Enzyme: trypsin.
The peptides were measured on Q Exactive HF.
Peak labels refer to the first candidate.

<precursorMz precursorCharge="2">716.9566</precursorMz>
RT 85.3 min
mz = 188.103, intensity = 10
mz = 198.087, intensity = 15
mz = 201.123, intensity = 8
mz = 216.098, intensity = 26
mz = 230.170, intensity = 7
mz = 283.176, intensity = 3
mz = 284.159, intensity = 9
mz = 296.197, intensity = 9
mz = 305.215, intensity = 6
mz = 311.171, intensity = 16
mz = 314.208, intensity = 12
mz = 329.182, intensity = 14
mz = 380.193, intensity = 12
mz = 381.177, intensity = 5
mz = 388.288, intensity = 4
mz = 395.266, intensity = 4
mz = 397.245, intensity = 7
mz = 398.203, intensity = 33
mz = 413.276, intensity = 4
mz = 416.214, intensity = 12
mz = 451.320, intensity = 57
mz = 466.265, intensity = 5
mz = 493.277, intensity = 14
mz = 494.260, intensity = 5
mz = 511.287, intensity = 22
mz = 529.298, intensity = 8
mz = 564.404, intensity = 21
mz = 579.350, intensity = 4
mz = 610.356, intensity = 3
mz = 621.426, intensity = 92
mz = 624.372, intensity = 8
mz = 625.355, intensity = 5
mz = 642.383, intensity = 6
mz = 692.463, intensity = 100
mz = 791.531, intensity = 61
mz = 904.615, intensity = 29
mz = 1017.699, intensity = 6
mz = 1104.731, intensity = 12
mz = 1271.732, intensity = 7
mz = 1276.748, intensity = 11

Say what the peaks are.
- y1, 451.320
- y2, 564.404
- y3, 621.426
- y4, 692.463
- y5, 791.531
- y6, 904.615
- y7, 1017.699
- y8, 1104.731
- b2, 216.098
- b3, 329.182
- b4, 416.214
- b5, 529.298
- b6, 642.383
- b2-H2O, 198.087
- b3-H2O, 311.171
- b4-H2O, 398.203
- b5-H2O, 511.287
- b6-H2O, 624.372
- b6-NH3, 625.355
- a2, 188.103
- internal-IS, 201.123
- internal-ISL-H2O, 296.197
- internal-ISL, 314.208
- internal-SLLV, 413.276
- tag ion, 305.215

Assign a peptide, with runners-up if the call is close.
NTISLLVAGLK[TMTpro], 0.99

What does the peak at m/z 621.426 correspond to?
m/z 621.426 = y3; the last 3 residues (GLK), charge 1+.